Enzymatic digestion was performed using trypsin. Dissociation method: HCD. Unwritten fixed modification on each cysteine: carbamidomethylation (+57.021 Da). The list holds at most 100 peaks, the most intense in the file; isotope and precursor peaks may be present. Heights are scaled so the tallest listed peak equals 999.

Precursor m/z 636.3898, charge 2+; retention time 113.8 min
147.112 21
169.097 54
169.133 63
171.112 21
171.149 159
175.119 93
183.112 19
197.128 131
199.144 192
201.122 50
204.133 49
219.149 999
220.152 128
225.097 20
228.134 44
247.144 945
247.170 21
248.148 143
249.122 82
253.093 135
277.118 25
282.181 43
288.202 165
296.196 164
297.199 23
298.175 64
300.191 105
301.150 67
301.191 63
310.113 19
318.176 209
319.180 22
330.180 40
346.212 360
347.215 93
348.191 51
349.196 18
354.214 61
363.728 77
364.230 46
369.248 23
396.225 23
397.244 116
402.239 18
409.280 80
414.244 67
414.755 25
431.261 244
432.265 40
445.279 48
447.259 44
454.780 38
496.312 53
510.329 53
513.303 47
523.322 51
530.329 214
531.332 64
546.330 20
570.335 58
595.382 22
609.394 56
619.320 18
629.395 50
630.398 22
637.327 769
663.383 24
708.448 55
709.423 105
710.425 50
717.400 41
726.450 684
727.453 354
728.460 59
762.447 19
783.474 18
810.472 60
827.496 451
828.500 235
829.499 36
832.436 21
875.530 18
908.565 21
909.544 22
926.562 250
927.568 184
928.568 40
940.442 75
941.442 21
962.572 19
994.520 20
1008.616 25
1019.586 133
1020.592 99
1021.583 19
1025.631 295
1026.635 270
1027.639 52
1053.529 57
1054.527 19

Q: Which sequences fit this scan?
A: FVVVTPVVLNGK
Match confidence: near certain
Could also be: nothing close

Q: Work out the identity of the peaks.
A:
147.112,y1
204.133,y2
318.176,y3
431.261,y4
530.329,y5
629.395,y6
726.450,y7
363.728,y7 2+
827.496,y8
926.562,y9
1025.631,y10
247.144,b2
346.212,b3
445.279,b4
546.330,b5
301.150,y3-NH3
513.303,y5-NH3
709.423,y7-NH3
810.472,y8-NH3
909.544,y9-NH3
454.780,y9-H2O 2+
1008.616,y10-NH3
219.149,a2
169.133,int. PV-CO
171.149,int. VV-CO
183.112,int. VT-H2O
197.128,int. PV
199.144,int. VV
201.122,int. VT
228.134,int. LN
282.181,int. VVT-H2O
296.196,int. PVV
298.175,int. VTP
300.191,int. VVT
397.244,int. VVTP
409.280,int. PVVL
523.322,int. PVVLN
220.152,a2 13C
248.148,b2 13C
297.199,int. PVV 13C
319.180,y3 13C
347.215,b3 13C
364.230,y7 2+ 13C
432.265,y4 13C
531.332,y5 13C
630.398,y6 13C
710.425,y7-NH3 13C
727.453,y7 13C
728.460,y7 13C2
828.500,y8 13C
829.499,y8 13C2
927.568,y9 13C
928.568,y9 13C2
1026.635,y10 13C
1027.639,y10 13C2

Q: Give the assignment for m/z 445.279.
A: m/z 445.279 corresponds to b4, i.e. the first 4 residues (FVVV), charge 1+.

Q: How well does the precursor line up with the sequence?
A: Theoretical m/z = 636.3897, thus error = +0.1 ppm.

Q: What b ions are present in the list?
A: b2, b3, b4 and b5.